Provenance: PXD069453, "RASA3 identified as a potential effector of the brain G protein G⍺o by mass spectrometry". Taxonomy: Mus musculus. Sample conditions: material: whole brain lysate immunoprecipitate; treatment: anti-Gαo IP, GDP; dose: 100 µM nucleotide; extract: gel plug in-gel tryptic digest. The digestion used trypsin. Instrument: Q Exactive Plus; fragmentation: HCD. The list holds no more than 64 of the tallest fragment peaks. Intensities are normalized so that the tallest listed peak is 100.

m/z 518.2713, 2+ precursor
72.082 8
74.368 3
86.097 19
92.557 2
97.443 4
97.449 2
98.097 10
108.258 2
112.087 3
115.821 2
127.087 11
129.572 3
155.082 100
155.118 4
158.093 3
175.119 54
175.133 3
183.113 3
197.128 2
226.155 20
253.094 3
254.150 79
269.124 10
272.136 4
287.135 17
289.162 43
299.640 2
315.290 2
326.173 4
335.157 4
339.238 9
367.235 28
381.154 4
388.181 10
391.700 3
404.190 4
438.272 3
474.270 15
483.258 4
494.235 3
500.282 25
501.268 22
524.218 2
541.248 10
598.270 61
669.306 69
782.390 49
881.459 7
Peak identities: 72.082 (immonium V); 86.097 (immonium L/I); 112.087 (immonium R-NH3); 127.087 (a2); 155.082 (b2); 158.093 (y1-NH3); 175.119 (y1); 226.155 (a3); 253.094 (int HD); 254.150 (b3); 272.136 (y2-NH3); 289.162 (y2); 299.640 (y5^2); 335.157 (y6^2); 339.238 (a4); 367.235 (b4); 381.154 (int AGHD); 391.700 (y7^2); 404.190 (y3); 438.272 (b5); 524.218 (y4-NH3); 541.248 (y4); 598.270 (y5); 669.306 (y6); 782.390 (y7); 881.459 (y8)
Possible peptides:
1. [Delta:H(2)C(2)]-AGVLAGHDNR 0.90
Modifications: an acetaldehyde adduct on the N-terminus
Calculated mass: 1034.5257 Da
Mass error: +2.2 ppm
Share of listed intensity explained: 80%
Cleavages seen: 8 of 9
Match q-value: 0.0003
Measured neutral mass: 1034.528 Da
Order taken from the database: A1-G2